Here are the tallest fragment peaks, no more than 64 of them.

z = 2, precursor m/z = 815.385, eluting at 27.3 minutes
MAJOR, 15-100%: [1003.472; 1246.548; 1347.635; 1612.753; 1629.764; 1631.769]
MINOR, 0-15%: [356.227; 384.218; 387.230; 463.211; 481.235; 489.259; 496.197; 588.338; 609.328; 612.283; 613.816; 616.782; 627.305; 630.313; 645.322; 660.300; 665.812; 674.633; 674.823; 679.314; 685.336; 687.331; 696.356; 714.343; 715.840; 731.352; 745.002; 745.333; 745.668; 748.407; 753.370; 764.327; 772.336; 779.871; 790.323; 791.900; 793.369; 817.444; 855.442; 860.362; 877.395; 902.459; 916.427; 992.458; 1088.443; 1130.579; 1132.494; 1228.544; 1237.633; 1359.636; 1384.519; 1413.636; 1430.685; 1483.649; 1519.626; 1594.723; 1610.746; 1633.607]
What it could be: {"AQAINESYGSLDSFK": "99%"}
Chemical formula: C71H108N18O26
Monoisotopic mass: 1628.7682 Da
Explained intensity: 55%
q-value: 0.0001
Species: Periconia digitata
Precursor neutral mass: 1628.755 Da
Cleavage: one end was not made by the enzyme
Stretches of unproven order: L11-F14
Annotation: y5 609.328 | y6 696.356 | y7 753.370 | y8 916.427 | y9 1003.472 | y10 1132.494 | y11 1246.548 | y12 1359.636 | y13 1430.685 | y13^2 715.840 | y14^2 779.871 | b4 384.218 | b6 627.305 | b7 714.343 | b8 877.395 | b14 1483.649 | y6-NH3 679.314 | y11-H2O 1228.544 | y13-NH3 1413.636 | b5-NH3 481.235 | b8-NH3 860.362 | a4 356.227 | precursor 1629.764

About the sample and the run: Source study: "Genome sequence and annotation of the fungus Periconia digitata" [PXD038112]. Organism of origin: Periconia digitata. Conditions of this sample: strain: Y3 (CNCM I-4278); material: mycelium. Digestion protease: trypsin. MS instrument: timsTOF Pro.